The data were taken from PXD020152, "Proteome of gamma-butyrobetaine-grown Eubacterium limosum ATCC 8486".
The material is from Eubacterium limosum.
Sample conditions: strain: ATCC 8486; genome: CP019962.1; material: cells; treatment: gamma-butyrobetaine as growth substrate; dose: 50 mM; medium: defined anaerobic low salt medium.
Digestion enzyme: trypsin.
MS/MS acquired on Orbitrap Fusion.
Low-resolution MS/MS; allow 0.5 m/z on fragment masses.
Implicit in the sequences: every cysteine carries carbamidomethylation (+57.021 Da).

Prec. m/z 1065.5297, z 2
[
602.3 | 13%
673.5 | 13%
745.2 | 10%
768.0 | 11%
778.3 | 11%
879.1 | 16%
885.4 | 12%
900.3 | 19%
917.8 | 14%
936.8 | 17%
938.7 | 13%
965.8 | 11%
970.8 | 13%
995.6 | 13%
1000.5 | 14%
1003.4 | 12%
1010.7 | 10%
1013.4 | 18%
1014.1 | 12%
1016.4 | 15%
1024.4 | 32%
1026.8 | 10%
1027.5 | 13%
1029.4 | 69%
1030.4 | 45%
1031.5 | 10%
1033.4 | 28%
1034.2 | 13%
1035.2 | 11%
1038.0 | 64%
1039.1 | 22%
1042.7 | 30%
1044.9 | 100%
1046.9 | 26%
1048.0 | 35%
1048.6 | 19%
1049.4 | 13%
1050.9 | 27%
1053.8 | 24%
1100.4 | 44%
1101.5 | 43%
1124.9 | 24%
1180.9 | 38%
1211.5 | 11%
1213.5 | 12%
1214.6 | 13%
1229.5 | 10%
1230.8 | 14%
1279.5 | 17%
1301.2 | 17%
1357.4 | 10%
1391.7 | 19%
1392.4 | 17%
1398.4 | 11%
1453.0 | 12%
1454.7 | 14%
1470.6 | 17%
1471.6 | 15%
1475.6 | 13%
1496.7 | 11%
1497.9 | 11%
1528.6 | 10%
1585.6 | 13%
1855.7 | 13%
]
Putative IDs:
* NIDM(+15.99)DAQLIAENIAGQLER (90%)
Precursor mass error: +1.2 ppm
Matched intensity: 17%
Cleavages seen: 7 of 18
Protein's organism: Eubacterium limosum
Measured neutral mass: 2129.045 Da
Annotated peaks: {"1029.4": "y(9)", "1100.4": "y(10)", "900.3": "y(8)", "1013.4": "b(9)-NH3", "1454.7": "y(13)", "1585.6": "b(15)", "602.3": "y(5)", "1213.5": "y(11)", "1528.6": "b(14)"}